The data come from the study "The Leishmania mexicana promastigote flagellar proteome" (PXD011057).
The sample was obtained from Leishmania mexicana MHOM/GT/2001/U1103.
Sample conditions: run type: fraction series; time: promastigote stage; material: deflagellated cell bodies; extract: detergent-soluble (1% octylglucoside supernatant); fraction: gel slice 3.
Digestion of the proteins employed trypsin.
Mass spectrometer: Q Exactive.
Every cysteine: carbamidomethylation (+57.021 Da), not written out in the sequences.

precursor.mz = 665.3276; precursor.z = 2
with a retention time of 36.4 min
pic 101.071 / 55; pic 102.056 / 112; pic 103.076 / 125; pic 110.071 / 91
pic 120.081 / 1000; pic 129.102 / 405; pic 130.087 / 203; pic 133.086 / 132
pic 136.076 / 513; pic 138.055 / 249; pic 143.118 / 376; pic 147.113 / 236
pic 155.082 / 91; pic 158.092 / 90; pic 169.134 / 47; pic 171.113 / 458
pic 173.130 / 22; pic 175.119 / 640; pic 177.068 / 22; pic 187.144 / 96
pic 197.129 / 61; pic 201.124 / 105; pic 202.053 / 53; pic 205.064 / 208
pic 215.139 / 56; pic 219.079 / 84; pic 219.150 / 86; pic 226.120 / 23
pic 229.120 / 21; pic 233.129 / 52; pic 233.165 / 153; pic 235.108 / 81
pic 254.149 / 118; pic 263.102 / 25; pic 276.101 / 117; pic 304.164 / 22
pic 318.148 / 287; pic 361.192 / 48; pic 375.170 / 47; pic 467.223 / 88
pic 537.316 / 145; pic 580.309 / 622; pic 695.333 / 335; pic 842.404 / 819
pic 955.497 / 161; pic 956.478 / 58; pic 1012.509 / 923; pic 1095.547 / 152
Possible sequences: {"VAM(+15.99)GLFDLYER": "99%"}
Mods: oxidation on M3; Share of listed intensity explained: 75%; From protein: Lanosterol synthase (LMXM_06_0650, E9AKU4); Organism: Leishmania mexicana; Order not fixed by the main ion series: V1-A2
Identified fragments:
pic 101.071 / 55 (?); pic 102.056 / 112 (immonium E); pic 103.076 / 125 (?); pic 110.071 / 91 (?)
pic 120.081 / 1000 (immonium F); pic 129.102 / 405 (?); pic 130.087 / 203 (?); pic 133.086 / 132 (?)
pic 136.076 / 513 (immonium Y); pic 138.055 / 249 (?); pic 143.118 / 376 (a2); pic 147.113 / 236 (?)
pic 155.082 / 91 (?); pic 158.092 / 90 (y1-NH3); pic 169.134 / 47 (?); pic 171.113 / 458 (b2)
pic 173.130 / 22 (?); pic 175.119 / 640 (y1); pic 177.068 / 22 (int. M(+15.99)G-CO); pic 187.144 / 96 (?)
pic 197.129 / 61 (?); pic 201.124 / 105 (int. DL-CO); pic 202.053 / 53 (?); pic 205.064 / 208 (int. M(+15.99)G)
pic 215.139 / 56 (?); pic 219.079 / 84 (int. AM(+15.99)); pic 219.150 / 86 (?); pic 226.120 / 23 (?)
pic 229.120 / 21 (int. DL); pic 233.129 / 52 (?); pic 233.165 / 153 (?); pic 235.108 / 81 (int. FD-CO)
pic 254.149 / 118 (b3-CH4SO); pic 263.102 / 25 (int. FD); pic 276.101 / 117 (int. AM(+15.99)G); pic 304.164 / 22 (y2)
pic 318.148 / 287 (b3); pic 361.192 / 48 (?); pic 375.170 / 47 (b4); pic 467.223 / 88 (y3)
pic 537.316 / 145 (?); pic 580.309 / 622 (y4); pic 695.333 / 335 (y5); pic 842.404 / 819 (y6)
pic 955.497 / 161 (y7); pic 956.478 / 58 (?); pic 1012.509 / 923 (y8); pic 1095.547 / 152 (y9-CH4SO)